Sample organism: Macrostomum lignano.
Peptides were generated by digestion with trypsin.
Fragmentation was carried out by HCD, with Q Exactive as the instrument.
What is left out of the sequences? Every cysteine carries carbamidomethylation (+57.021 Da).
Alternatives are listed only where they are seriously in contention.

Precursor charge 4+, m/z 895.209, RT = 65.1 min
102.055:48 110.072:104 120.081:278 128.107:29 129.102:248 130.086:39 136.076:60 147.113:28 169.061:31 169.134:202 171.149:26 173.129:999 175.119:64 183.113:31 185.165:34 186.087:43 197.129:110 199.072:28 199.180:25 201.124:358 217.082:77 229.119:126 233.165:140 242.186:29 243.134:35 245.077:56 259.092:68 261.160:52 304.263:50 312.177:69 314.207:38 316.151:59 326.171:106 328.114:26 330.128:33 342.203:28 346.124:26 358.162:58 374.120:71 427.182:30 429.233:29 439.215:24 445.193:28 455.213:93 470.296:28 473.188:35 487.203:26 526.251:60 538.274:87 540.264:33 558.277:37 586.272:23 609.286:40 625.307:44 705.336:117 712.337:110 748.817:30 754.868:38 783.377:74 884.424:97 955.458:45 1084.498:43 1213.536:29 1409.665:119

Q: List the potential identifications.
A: SLLDEEVVESALKVLESEVVPVEEATASSPEHR, probability 0.99

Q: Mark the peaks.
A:
175.119: y1
312.177: y2
538.274: y4
625.307: y5
712.337: y6
783.377: y7
884.424: y8
955.458: y9
1084.498: y10
1213.536: y11
1409.665: y13
705.336: y13++
754.868: y14++
201.124: b2
314.207: b3
429.233: b4
558.277: b5
183.113: b2-H2O
540.264: b5-H2O
173.129: a2
169.134: int. VP-CO
197.129: int. VP
199.072: int. ES-H2O
217.082: int. ES
229.119: int. LD
242.186: int. LK
243.134: int. LE
245.077: int. DE
259.092: int. EE
316.151: int. VES
326.171: int. PVE
328.114: int. ESE-H2O
330.128: int. EEA
342.203: int. LLD
346.124: int. ESE
358.162: int. LDE
374.120: int. DEE
445.193: int. ESEV
455.213: int. PVEE
470.296: int. KVLE
473.188: int. DEEV
487.203: int. LDEE
526.251: int. PVEEA
102.055: imm E
110.072: imm H

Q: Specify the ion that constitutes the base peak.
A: m/z 173.129 = a2; the first 2 residues (SL), charge 1+, minus CO.